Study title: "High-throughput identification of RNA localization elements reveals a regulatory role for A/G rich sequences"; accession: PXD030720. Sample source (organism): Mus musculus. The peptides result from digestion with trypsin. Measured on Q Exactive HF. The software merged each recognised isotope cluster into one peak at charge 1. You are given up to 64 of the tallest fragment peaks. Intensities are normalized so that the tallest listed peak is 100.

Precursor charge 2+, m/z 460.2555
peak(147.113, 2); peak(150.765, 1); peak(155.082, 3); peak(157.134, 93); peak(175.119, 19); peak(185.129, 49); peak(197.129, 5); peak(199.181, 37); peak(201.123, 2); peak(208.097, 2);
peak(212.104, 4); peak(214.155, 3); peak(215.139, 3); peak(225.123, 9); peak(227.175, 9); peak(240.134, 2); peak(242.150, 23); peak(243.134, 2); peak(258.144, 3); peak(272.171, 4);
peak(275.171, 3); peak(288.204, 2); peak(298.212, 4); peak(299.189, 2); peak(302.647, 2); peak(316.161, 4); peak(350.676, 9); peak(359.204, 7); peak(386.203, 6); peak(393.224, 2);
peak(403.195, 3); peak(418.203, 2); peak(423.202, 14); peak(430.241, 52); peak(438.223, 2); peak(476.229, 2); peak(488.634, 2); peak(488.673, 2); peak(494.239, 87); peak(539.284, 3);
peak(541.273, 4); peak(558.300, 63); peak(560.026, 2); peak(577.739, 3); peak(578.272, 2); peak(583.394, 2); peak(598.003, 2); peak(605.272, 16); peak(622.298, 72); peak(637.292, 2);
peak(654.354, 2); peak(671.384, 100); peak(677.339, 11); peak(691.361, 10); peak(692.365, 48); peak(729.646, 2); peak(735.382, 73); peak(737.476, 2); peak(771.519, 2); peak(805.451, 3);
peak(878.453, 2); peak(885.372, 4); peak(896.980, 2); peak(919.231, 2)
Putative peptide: AILQATM[+15.9949]R
Match confidence: near certain
Modifications: oxidation on M7 | Formula: C38H70N12O12S | Calculated mass: 918.4957 Da | Error: +0.8 ppm | Explained intensity: 79% | Backbone bonds with an ion: 5 of 7 | Protein match: Aminoacyl tRNA synthase complex-interacting multifunctional protein 1 (Aimp1, P31230) | Residues: 36-43 | Organism: Mus musculus | Observed mass: 918.496 Da | Residues whose order the peaks leave open: A1-I2, T6-M7
Fragment matches:
a2: 157.134
y1: 175.119
b2: 185.129
int(IL-CO): 199.181
int(LQ-CO): 214.155
int(IL): 227.175
int(LQ): 242.150
b3: 298.212
y5-H2O(2+): 302.647
y3-CH4SO: 359.204
y3: 423.202
y4-CH4SO: 430.241
y4-H2O: 476.229
y4: 494.239
y5-CH4SO: 558.300
y5-NH3: 605.272
y5: 622.298
y6-CH4SO: 671.384
y6: 735.382